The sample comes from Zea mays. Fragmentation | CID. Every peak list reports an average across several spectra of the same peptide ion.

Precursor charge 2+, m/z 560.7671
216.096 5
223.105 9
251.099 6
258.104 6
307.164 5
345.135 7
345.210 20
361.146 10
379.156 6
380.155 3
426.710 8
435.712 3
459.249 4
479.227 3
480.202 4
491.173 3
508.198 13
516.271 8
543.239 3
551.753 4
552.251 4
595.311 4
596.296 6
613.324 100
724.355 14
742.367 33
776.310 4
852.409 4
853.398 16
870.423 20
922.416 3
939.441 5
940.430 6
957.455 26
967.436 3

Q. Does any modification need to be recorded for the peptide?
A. None.

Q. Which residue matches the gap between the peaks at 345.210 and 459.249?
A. The residue mass of asparagine (N) is 114.043, which matches the gap of 114.039.

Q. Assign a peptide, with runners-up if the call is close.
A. YSQEPGNPTK, secure

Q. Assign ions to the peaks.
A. 216.096 [int. SQ], 223.105 [a(2)], 251.099 [b(2)], 258.104 [int. QE], 307.164 [y(6)(2+)], 345.135 [int. SQE], 345.210 [y(3)], 361.146 [b(3)-H2O], 379.156 [b(3)], 380.155 [b(3) isotope], 426.710 [y(8)-H2O(2+)], 435.712 [y(8)(2+)], 459.249 [y(4)], 479.227 [y(9)(2+)], 480.202 [a(4)], 491.173 [b(4)-NH3], 508.198 [b(4)], 516.271 [y(5)], 551.753 [parent-H2O(2+)], 552.251 [parent-NH3(2+)], 595.311 [y(6)-H2O], 596.296 [y(6)-NH3], 613.324 [y(6)], 724.355 [y(7)-H2O], 742.367 [y(7)], 776.310 [b(7)], 852.409 [y(8)-H2O], 853.398 [y(8)-NH3], 870.423 [y(8)], 939.441 [y(9)-H2O], 940.430 [y(9)-NH3], 957.455 [y(9)]

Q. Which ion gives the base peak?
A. Ion: y(6). m/z: 613.324. Corresponds to the last 6 residues (PGNPTK), charge 1+.

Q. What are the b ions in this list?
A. b2, b3, b4 and b7.

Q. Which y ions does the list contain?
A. y3, y4, y5, y6, y7, y8 and y9.

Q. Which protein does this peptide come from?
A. Large ribosomal subunit protein uL22 (RPL17, O48557), residues 4 to 13.